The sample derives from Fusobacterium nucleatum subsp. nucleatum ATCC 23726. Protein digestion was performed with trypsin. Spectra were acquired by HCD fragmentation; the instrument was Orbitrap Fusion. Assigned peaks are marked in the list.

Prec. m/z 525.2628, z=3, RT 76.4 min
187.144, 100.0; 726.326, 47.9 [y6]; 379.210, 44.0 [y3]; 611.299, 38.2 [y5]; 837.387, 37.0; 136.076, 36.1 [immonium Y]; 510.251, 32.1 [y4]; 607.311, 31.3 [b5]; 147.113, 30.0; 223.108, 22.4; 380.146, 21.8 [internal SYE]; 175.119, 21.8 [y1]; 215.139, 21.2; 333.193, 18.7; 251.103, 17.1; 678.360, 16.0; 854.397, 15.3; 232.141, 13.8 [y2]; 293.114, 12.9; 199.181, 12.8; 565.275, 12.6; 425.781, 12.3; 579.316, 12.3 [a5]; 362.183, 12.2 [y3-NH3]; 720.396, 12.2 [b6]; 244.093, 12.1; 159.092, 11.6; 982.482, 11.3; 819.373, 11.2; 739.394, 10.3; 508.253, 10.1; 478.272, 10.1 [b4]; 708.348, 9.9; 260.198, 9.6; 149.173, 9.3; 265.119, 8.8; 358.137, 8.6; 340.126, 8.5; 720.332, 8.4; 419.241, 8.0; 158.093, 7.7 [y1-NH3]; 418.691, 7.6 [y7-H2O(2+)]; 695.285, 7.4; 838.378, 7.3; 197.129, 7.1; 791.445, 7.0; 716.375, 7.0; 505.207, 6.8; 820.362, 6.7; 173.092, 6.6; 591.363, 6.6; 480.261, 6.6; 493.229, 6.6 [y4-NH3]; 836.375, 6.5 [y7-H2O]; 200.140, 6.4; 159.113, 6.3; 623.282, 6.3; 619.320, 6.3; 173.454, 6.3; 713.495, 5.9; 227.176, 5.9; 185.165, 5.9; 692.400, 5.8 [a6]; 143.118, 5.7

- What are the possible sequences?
  KVSYEIQDTMFGR (very strong, 99%)

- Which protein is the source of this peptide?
  DNA-directed RNA polymerase subunit alpha (rpoA, Q8RE44), residues 177 to 189.